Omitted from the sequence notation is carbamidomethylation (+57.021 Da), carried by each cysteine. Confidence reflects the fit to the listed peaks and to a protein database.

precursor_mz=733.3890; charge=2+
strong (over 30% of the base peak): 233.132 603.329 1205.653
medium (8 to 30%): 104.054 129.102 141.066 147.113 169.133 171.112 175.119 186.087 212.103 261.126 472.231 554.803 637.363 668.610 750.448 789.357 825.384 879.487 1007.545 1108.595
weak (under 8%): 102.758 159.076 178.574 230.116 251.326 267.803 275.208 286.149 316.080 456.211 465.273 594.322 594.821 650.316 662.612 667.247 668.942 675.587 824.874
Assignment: M[Oxidation]LPTQEITFNKK (near certain, 99%)
Modified residues: oxidation on M1
Molecular formula: C65H108N16O20S
Calculated monoisotopic mass: 1464.7647 Da
Mass error: -0.8 ppm
Matched intensity: 63%
Cleavages seen: 8 of 11
From protein: Lipoprotein (BATR1942_21055, A0ABM5M4P2)
Protein positions: 156-167
Taxon: Bacillus atrophaeus
Precursor neutral mass: 1464.763 Da
Order not shown by the fragments: M1-L2, T8-N10
Annotated peaks:
104.054	imm M
129.102	y1-H2O
147.113	y1
233.132	a2
261.126	b2
275.208	y2
456.211	int. PTQE
554.803	y9++
594.322	y10-H2O++
594.821	y10-NH3++
603.329	y10++
637.363	y5
750.448	y6
879.487	y7
1007.545	y8
1108.595	y9
1205.653	y10

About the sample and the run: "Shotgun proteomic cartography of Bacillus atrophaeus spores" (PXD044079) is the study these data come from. The sample originates from Bacillus atrophaeus ATCC 9372. The sample: strain: ATCC 9372; material: spores; extract: SDS-PAGE single band, trypsin digest. Protein cleavage by trypsin. The mass spectrometer used for acquisition was Q Exactive HF.